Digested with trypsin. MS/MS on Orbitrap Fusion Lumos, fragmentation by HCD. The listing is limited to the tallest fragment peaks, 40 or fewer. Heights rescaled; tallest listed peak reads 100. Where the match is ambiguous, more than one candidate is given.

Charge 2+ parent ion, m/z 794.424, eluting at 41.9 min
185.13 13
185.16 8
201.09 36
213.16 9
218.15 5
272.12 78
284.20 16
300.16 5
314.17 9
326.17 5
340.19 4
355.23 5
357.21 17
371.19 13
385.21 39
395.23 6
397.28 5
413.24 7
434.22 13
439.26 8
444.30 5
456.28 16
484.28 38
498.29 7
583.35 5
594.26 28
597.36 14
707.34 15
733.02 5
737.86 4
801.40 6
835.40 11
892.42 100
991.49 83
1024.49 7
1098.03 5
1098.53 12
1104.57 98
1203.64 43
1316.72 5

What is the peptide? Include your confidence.
- AEALVIVGQIC(+57.02)SEAK [99%]

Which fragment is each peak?
185.13 is int(AL) | 185.16 is int(LV-CO) | 201.09 is b2 | 213.16 is int(LV) | 218.15 is y2 | 272.12 is b3 | 284.20 is int(ALV) | 314.17 is int(EAL) | 357.21 is a4 | 385.21 is b4 | 397.28 is int(ALVI) | 413.24 is int(EALV) | 434.22 is y4 | 456.28 is a5 | 484.28 is b5 | 594.26 is y5 | 597.36 is b6 | 707.34 is y6 | 835.40 is y7 | 892.42 is y8 | 991.49 is y9 | 1104.57 is y10 | 1203.64 is y11 | 1316.72 is y12

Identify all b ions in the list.
b2, b3, b4, b5 and b6.

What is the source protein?
J domain-containing protein (CTHT_0047810, G0SAU4, Chaetomium thermophilum), residues 418 to 432.